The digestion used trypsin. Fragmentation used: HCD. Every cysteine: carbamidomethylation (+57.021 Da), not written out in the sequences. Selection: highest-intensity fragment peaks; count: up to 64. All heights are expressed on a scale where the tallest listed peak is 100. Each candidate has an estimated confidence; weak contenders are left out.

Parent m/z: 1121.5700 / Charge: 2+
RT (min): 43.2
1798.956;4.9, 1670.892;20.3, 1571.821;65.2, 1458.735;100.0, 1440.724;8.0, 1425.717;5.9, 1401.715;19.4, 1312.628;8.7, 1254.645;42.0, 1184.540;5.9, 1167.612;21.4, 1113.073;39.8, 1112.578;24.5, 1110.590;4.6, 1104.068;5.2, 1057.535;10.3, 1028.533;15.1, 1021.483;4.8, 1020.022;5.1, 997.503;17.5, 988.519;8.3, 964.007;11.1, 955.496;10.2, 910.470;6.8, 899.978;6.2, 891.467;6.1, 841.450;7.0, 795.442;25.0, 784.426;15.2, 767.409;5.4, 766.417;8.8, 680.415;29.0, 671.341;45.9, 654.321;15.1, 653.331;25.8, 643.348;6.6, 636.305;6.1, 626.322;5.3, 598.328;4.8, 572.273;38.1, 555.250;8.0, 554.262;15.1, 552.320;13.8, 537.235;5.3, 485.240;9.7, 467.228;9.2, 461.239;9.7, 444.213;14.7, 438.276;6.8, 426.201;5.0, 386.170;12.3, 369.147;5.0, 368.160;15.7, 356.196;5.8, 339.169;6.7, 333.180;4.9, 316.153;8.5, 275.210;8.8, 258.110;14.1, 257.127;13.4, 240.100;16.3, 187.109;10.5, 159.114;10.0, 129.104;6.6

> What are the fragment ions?
1458.735 (y13), 1571.821 (y14), 671.341 (b6), 1254.645 (y11), 1113.073 (parent-NH3++), 572.273 (b5), 680.415 (y5), 653.331 (b6-H2O), 795.442 (y6), 1112.578 (parent-H2O++), 1167.612 (y10), 1670.892 (y15), 1401.715 (y12), 997.503 (y8), 240.100 (internal EQ-H2O), 368.160 (internal EQQ-H2O), 784.426 (b7), 1028.533 (y18++), 554.262 (b5-H2O), 654.321 (b6-NH3), 444.213 (b4), 258.110 (internal EQ), 552.320 (y4), 257.127 (internal QQ), 386.170 (internal EQQ), 964.007 (y17++), 187.109 (b2), 1057.535 (b10-H2O), 955.496 (y17-NH3++), 159.114 (a2), 485.240 (internal VEQQ), 766.417 (b7-H2O), 275.210 (y2), 316.153 (b3), 988.519 (b9), 555.250 (b5-NH3), 1440.724 (y13-H2O), 841.450 (b8), 438.276 (y3), 910.470 (y7), 129.104 (y1-H2O), 643.348 (a6), 899.978 (y16++), 891.467 (y16-NH3++), 356.196 (internal QQV), 1020.022 (y18-NH3++), 426.201 (b4-H2O), 1798.956 (y16), 1110.590 (y9)

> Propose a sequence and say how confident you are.
SVEQQVIGFSGLSDDKNYKK - 90%